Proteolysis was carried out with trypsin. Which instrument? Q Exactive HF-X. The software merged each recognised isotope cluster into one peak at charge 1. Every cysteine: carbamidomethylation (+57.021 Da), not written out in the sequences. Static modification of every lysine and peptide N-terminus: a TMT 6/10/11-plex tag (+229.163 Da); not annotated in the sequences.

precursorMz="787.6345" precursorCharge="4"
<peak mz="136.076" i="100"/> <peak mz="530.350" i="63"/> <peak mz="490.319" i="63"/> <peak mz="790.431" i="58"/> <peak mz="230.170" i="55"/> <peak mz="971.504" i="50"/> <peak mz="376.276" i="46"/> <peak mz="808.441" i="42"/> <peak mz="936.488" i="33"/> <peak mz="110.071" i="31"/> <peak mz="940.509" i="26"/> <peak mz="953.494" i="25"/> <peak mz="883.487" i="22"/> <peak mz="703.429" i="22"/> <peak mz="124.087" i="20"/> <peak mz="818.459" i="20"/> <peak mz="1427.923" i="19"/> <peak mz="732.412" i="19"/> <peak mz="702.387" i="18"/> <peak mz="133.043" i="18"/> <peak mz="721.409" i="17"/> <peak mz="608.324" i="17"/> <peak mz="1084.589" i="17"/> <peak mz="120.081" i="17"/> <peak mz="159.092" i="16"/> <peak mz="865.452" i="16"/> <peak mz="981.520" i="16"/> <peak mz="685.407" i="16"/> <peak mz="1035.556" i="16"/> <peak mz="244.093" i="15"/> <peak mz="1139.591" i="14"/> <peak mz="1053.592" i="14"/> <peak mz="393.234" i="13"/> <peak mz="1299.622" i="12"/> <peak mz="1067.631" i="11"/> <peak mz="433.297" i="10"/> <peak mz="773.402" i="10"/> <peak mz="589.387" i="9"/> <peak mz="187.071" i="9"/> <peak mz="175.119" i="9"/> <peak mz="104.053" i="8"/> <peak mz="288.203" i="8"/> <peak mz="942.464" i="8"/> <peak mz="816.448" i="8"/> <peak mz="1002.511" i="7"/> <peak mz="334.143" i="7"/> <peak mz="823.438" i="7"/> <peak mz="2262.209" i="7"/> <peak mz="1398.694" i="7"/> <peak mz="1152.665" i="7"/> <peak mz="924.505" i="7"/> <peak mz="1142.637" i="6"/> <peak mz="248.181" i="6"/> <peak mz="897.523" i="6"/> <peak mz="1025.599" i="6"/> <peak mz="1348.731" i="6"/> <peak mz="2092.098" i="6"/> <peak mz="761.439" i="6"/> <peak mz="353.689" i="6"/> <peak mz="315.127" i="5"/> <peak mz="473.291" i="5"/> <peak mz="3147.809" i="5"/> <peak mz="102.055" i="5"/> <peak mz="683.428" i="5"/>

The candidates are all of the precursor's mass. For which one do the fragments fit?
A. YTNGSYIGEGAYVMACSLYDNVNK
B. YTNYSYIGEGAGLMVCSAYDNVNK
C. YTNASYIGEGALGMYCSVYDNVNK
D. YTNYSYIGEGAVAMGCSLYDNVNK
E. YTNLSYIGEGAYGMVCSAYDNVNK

Selected: E, YTNLSYIGEGAYGMVCSAYDNVNK.

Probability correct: 99%
Assigned peaks:
102.055	imm E
104.053	imm M
133.043	imm C(cam)
136.076	imm Y
187.071	int GE
230.170	cleaved tag
244.093	int GEG
315.127	int GEGA
376.276	y1
393.234	b1
473.291	y2-NH3
490.319	y2
589.387	y3
608.324	b3
703.429	y4
721.409	b4
790.431	b5-H2O
808.441	b5
818.459	y5
953.494	b6-H2O
971.504	b6
981.520	y6
1084.589	b7
1139.591	y8
1299.622	y9